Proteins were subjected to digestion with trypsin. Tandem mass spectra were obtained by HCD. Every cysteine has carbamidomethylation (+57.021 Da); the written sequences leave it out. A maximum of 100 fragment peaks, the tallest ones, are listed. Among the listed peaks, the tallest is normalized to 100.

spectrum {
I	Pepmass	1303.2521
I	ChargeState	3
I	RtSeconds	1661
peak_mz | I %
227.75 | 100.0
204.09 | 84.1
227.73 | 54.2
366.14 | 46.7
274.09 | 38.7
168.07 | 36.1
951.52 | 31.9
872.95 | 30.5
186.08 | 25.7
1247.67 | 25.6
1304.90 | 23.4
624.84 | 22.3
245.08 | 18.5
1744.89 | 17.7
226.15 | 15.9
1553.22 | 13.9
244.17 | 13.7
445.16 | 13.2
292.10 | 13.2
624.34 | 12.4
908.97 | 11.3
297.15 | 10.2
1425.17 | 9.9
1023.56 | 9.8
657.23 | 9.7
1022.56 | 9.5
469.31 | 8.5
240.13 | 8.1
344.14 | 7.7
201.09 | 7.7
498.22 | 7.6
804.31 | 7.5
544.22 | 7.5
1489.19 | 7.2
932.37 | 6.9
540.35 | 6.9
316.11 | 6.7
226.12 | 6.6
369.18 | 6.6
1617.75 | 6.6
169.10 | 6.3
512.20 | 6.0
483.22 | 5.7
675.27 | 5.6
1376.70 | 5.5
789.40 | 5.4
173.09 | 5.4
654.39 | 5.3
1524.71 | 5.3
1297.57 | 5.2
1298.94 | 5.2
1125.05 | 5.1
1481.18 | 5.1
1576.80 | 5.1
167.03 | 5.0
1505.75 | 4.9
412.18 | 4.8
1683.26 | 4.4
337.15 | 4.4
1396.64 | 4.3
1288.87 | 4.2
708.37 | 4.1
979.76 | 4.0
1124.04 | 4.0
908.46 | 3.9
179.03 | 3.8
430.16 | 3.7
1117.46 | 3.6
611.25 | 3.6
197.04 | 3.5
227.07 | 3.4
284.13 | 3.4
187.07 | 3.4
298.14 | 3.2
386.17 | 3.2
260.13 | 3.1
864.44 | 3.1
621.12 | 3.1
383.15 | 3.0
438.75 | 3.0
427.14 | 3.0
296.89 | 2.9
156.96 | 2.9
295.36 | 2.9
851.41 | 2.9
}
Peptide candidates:
1) AEDEVMEGAQGGEDAATGDSATAPAAEEPQAPAENAPKPK | firm, 99%
PTMs: none | Calculated monoisotopic mass: 3906.7338 Da | Measured neutral mass: 3906.734 Da
Labelled peaks: {"a2": 173.09, "b2": 201.09, "y2-H2O": 226.15, "internal-APA": 240.13, "y2": 244.17, "internal-SAT": 260.13, "internal-PQA": 297.15, "internal-PAE": 298.14, "b3": 316.11, "internal-DEV": 344.14, "internal-PAAE": 369.18, "internal-EGAQ": 386.17, "internal-PAEN": 412.18, "b4-H2O": 427.14, "b4": 445.16, "y4": 469.31, "internal-PAENA": 483.22, "internal-PAAEE": 498.22, "y5": 540.35, "b5": 544.22, "y12²⁺": 624.34, "y6": 654.39, "b6": 675.27, "b7": 804.31, "y17²⁺": 872.95, "y18²⁺": 908.46, "b9": 932.37, "y9": 951.52, "y10": 1022.56, "y10 13C": 1023.56, "b11": 1117.46, "y23²⁺": 1124.04, "y12": 1247.67, "parent-NH3³⁺": 1297.57, "y14": 1505.75, "y15": 1576.80, "y17": 1744.89}